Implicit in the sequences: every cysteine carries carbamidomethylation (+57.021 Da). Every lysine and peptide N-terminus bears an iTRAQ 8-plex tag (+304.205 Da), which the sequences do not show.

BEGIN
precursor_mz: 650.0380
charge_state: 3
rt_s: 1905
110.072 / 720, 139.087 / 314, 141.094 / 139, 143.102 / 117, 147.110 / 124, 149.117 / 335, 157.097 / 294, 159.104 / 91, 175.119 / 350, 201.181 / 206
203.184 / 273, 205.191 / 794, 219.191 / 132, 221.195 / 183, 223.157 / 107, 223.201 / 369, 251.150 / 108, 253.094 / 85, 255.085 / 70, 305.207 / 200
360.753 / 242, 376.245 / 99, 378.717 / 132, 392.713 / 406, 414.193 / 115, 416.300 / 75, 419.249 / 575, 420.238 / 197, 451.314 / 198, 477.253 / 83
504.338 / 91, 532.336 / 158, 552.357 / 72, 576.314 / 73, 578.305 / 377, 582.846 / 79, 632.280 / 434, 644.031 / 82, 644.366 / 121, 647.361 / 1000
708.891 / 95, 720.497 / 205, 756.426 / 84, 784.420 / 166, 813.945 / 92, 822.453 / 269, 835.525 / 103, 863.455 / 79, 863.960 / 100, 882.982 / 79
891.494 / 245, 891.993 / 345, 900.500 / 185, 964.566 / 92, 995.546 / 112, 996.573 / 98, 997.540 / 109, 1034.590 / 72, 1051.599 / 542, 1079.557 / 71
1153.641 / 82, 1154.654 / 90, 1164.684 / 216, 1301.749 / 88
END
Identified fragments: 175.119 y1 | 720.497 y3 | 360.753 y3²⁺ | 835.525 y4 | 964.566 y5 | 1051.599 y6 | 1164.684 y7 | 582.846 y7²⁺ | 1301.749 y8 | 708.891 y9²⁺ | 419.249 b1 | 532.336 b2 | 647.361 b3 | 784.420 b4 | 392.713 b4²⁺ | 756.426 y10-H2O²⁺ | 504.338 a2 | 644.031 p-H2O³⁺ | 644.366 p-NH3³⁺ | 251.150 HL internal | 110.072 imm(H)
Proposed peptide: NIDHLSEDKLR (prob. 99%)
Modifications: only the fixed ones
Monoisotopic mass: 1947.0999 Da
Precursor error: -4.0 ppm
Bond coverage: 9 of 10
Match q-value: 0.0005
Protein: Troponin T, fast skeletal muscle (TNNT3, Q75NG9)
Protein positions: 200-210
Taxon: Sus scrofa
Specificity: one end was not made by the enzyme

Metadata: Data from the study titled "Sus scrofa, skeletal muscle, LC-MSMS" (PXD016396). This sample is of Sus scrofa domesticus origin. Sample conditions: run type: fraction series; strain: Duroc x Landrace x Large White crossbred; material: longissimus dorsi skeletal muscle; multiplexed diets: control (1.31% lysine), lysine deficiency (0.83% lysine), lysine rescue, pooled reference; fraction: 10. Proteins were digested with trypsin. For these measurements the instrument was Orbitrap Fusion and fragmentation was done by HCD.